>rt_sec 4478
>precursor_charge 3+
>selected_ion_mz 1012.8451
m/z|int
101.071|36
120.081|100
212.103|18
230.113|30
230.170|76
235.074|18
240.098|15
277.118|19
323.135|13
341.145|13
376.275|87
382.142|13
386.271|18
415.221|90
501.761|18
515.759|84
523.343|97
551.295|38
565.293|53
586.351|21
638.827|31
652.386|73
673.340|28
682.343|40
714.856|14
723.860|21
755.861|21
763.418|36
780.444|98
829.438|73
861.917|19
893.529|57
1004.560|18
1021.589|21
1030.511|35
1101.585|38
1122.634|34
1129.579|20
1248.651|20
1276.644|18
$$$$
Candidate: [TMT6plex]-RAEGAN[Deamidated]SNVFSM[Oxidation]FEQTQIQEFK[TMT6plex]
Certainty: 0.98
Modified residues: a TMT 6/10/11-plex tag on the N-terminus, deamidation on N6, oxidation on M12 and a TMT 6/10/11-plex tag on K22
Formula: C127[13C]8H208N32[15N]2O43S
Error: +2.3 ppm
Bond coverage: 15 of 21
From protein: Myosin regulatory light chain 2, ventricular/cardiac muscle isoform (MYL2, Q7M2V4)
Protein positions: 9-30
Neutral mass: 3035.513 Da
Fragment matches:
| m/z | ion |
|---|---|
| 101.071 | immonium Q |
| 120.081 | immonium F |
| 212.103 | internal-QT-H2O |
| 230.113 | internal-QT |
| 230.170 | whole tag |
| 235.074 | internal-SM[Oxidation] |
| 277.118 | internal-FE |
| 376.275 | y1 |
| 382.142 | internal-FSM[Oxidation] |
| 386.271 | b1 |
| 415.221 | b6++ |
| 515.759 | b8++ |
| 523.343 | y2 |
| 565.293 | b9++ |
| 586.351 | b3 |
| 638.827 | b10++ |
| 652.386 | y3 |
| 673.340 | b11-H2O++ |
| 682.343 | b11++ |
| 755.861 | b12++ |
| 763.418 | y4-NH3 |
| 780.444 | y4 |
| 829.438 | b6 |
| 893.529 | y5 |
| 1004.560 | y6-NH3 |
| 1021.589 | y6 |
| 1030.511 | b8 |
| 1101.585 | a9 |
| 1122.634 | y7 |
| 1129.579 | b9 |
| 1248.651 | a10 |
| 1276.644 | b10 |

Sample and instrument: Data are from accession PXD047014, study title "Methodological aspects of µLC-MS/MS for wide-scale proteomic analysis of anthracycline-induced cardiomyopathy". The biological material was derived from Oryctolagus cuniculus. The study tests whether microflow LC-MS/MS can replace nanoflow LC-MS/MS for deep TMT-based proteomics, applied to rabbit left ventricular myocardium from severe daunorubicin-induced cardiomyopathy. Three daunorubicin-treated and three saline control rabbits were TMT-labelled, pooled, and analysed after 1D or 2D (high-pH fractionation) separation. Cleavage enzyme: trypsin. Peptides were fragmented with HCD and the spectra were recorded on Q Exactive.